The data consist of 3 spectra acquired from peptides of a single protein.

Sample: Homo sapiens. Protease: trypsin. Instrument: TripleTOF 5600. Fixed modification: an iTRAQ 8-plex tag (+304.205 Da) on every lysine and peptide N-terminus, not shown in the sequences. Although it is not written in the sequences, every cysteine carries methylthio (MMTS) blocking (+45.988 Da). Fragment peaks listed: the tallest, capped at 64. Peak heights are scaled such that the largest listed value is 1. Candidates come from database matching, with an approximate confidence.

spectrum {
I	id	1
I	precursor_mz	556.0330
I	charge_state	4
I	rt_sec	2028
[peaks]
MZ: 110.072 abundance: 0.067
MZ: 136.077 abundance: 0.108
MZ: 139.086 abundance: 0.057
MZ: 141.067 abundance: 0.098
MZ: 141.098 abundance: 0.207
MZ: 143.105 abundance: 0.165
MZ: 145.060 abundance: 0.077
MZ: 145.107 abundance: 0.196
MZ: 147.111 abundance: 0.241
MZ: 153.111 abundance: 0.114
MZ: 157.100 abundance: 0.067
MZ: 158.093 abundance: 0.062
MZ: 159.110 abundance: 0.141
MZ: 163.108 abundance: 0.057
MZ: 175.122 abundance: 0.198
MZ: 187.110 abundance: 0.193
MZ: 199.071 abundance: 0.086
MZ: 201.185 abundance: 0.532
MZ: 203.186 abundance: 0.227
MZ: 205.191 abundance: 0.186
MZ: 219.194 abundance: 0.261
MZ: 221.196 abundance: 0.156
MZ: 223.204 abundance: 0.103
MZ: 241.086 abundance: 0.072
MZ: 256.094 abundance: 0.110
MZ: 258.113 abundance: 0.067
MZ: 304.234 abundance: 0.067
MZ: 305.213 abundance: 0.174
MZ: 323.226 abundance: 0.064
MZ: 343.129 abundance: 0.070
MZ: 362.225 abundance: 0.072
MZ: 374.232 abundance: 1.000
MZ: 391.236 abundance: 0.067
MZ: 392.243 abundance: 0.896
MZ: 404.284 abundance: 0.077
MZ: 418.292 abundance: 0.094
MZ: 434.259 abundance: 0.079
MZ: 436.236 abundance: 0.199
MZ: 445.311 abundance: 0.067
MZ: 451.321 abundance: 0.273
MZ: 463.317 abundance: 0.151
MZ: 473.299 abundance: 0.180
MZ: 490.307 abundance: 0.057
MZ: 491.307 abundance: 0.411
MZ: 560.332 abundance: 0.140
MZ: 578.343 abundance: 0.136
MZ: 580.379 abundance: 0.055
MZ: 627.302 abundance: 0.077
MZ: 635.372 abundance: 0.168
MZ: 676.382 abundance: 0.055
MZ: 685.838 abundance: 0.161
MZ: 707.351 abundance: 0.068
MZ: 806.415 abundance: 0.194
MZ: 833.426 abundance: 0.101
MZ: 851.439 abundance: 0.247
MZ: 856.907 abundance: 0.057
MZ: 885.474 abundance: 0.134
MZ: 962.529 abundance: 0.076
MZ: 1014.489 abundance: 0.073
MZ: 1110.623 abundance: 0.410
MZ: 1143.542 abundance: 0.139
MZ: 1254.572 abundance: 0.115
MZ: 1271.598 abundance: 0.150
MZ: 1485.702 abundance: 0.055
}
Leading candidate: SVSGTDVQEECREK
Reliability: confident, 99%
Marked peaks: 392.243 [b1] | 491.307 [b2] | 451.321 [y1] | 851.439 [b6] | 473.299 [b2-H2O] | 305.213 [cleaved tag] | 635.372 [b4] | 685.838 [y8^2] | 463.317 [a2] | 1271.598 [y7] | 560.332 [b3-H2O] | 1143.542 [y6] | 578.343 [b3] | 885.474 [y4] | 1254.572 [y7-NH3] | 833.426 [b6-H2O] | 627.302 [y7-H2O^2] | 1014.489 [y5] | 856.907 [y12-H2O^2] | 1485.702 [y9]

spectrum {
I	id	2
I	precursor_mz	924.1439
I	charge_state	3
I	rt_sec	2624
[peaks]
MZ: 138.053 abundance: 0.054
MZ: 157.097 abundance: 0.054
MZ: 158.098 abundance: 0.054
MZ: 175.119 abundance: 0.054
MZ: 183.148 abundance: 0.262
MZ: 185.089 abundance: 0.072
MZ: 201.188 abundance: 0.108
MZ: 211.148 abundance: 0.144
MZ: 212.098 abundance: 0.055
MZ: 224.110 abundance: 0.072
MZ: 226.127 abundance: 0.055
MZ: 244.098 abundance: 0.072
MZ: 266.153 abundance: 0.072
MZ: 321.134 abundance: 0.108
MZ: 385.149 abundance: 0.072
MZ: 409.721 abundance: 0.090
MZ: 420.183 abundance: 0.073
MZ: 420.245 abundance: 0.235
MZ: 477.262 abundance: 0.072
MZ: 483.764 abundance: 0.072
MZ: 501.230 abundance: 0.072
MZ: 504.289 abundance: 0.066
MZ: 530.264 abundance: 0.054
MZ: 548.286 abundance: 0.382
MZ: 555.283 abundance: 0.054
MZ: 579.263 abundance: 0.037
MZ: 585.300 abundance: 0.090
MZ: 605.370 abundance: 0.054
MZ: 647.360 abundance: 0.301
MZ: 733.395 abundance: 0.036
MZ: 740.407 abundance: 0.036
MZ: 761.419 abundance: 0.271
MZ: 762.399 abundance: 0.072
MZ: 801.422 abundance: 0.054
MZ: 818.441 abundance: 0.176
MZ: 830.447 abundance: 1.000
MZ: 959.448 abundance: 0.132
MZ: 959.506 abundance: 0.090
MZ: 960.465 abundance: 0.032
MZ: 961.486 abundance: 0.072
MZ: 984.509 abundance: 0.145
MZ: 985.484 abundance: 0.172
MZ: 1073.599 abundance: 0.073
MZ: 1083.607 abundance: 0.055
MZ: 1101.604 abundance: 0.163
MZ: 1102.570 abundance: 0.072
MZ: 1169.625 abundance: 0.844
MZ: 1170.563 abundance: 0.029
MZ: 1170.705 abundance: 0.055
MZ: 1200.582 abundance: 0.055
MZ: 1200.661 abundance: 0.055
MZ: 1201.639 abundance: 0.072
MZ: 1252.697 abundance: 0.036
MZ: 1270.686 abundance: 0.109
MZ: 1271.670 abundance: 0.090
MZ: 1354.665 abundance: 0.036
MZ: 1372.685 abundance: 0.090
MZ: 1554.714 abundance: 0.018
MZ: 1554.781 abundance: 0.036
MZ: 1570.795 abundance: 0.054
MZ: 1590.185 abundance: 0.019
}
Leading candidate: DGAVNGPSVVGDQTPIEPQTSIER
Reliability: confident, 99%
Marked peaks: 830.447 [y7] | 1169.625 [y10] | 647.360 [b4] | 761.419 [b5] | 420.245 [b1] | 818.441 [b6] | 985.484 [b8-NH3] | 1101.604 [b9] | 984.509 [b8-H2O] | 211.148 [internal-PI] | 1270.686 [y11] | 585.300 [y10^2] | 959.506 [y8] | 1372.685 [b12] | 1073.599 [a9] | 244.098 [internal-DQ] | 477.262 [b2] | 504.289 [y4] | 1200.661 [b10] | 1083.607 [b9-H2O] | 157.097 [internal-VG] | 175.119 [y1] | 555.283 [internal-PSVVGD] | 801.422 [b6-NH3] | 1570.795 [y14] | 733.395 [y6] | 1354.665 [b12-H2O]

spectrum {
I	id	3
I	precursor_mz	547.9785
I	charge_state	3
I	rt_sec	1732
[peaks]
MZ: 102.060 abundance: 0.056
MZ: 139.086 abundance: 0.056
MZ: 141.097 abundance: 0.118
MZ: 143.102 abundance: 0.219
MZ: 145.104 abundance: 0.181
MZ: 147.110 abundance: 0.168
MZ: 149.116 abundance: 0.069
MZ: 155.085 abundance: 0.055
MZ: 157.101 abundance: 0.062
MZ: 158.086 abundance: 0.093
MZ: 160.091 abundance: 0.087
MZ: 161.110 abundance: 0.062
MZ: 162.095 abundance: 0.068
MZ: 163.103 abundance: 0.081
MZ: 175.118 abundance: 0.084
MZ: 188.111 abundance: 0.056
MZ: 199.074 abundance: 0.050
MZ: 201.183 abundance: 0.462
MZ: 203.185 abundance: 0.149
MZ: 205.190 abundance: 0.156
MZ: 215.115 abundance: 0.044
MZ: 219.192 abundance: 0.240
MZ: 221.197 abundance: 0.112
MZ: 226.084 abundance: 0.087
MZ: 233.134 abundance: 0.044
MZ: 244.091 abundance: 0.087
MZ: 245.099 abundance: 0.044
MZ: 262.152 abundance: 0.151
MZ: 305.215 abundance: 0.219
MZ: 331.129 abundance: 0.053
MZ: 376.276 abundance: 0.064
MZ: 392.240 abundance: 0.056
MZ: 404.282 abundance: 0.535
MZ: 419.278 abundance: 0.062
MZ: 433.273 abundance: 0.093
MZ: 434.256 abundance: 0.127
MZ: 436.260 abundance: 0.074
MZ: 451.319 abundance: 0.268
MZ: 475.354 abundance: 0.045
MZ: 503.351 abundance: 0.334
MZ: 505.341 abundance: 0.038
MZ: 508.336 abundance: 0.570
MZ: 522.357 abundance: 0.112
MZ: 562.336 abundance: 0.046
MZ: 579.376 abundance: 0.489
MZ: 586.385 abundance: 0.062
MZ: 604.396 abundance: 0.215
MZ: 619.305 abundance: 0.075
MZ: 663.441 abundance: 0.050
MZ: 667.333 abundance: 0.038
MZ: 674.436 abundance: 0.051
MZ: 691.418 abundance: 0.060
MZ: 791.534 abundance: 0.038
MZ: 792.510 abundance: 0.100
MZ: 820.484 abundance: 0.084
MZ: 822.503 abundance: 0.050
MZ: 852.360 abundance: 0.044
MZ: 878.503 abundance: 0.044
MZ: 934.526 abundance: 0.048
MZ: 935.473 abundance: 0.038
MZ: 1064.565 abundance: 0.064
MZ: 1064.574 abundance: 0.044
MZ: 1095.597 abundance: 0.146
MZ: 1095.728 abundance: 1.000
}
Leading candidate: VVTSENEAGK
Reliability: confident, 99%
Marked peaks: 508.336 [y2] | 404.282 [b1] | 579.376 [y3] | 503.351 [b2] | 451.319 [y1] | 305.215 [cleaved tag] | 604.396 [b3] | 820.484 [b5] | 586.385 [b3-H2O] | 691.418 [b4] | 934.526 [b6] | 475.354 [a2]

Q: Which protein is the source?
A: Nuclear autoantigenic sperm protein (NASP, P49321).

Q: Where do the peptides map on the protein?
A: SVSGTDVQEECREK (244-257), VVTSENEAGK (318-327), DGAVNGPSVVGDQTPIEPQTSIER (377-400).

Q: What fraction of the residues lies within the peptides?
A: A total of 48 of 788 residues (6%).